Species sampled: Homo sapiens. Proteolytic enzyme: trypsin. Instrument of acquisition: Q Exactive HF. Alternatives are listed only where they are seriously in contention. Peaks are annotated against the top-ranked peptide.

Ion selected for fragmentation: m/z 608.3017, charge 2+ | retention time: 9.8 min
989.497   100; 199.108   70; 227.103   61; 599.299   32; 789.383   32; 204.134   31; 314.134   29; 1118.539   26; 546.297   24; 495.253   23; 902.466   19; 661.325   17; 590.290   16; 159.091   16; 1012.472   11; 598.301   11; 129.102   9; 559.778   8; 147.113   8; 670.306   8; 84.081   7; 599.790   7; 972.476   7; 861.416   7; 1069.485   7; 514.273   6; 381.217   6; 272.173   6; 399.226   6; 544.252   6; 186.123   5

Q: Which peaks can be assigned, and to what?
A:
immonium K-NH3 84.081
y1-H2O 129.102
y1 147.113
y2-H2O 186.123
a2 199.108
y2 204.134
b2 227.103
b3 314.134
y9^2 495.253
y5 546.297
y10^2 559.778
p-H2O^2 599.299
p-NH3^2 599.790
y6 661.325
b6 670.306
y7 789.383
y8 902.466
y9-NH3 972.476
y9 989.497
b9 1012.472
b10 1069.485
y10 1118.539

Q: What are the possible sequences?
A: PESLQDRGEGK, probability 99%

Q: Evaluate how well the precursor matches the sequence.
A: From the calculated m/z, 608.3018, an error of -0.2 ppm follows.

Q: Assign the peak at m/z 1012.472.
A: Peak m/z 1012.472 -> b9: the first 9 residues (PESLQDRGE), charge 1+.

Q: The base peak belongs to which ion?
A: The m/z 989.497 peak is y9, meaning the last 9 residues (SLQDRGEGK), charge 1+.